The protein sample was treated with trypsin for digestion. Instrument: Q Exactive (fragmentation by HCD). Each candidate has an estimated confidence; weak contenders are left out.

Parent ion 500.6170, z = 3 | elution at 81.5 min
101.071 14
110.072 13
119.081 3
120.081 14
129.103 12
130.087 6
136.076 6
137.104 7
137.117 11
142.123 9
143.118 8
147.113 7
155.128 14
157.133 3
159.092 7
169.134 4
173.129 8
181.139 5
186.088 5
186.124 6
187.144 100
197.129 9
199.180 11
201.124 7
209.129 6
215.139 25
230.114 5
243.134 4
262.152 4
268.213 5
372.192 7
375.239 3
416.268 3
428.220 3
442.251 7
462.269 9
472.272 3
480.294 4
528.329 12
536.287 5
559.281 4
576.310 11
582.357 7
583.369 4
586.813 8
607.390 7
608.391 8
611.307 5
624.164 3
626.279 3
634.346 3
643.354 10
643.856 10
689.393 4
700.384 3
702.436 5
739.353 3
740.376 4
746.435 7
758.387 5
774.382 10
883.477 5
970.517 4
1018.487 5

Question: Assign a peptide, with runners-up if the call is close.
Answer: TILTTSHAFPYIK[+8.0142] (prob. 99%)

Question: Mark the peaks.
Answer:
- 155.13: y1
- 268.21: y2
- 528.33: y4
- 746.44: y6
- 442.25: y7++
- 970.52: y8
- 536.29: y9++
- 586.81: y10++
- 643.35: y11++
- 215.14: b2
- 137.12: y1-H2O
- 634.35: y11-H2O++
- 197.13: b2-H2O
- 187.14: a2
- 110.07: imm H
- 120.08: imm F
- 136.08: imm Y
- 643.86: y11++ iso1

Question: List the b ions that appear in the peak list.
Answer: b2.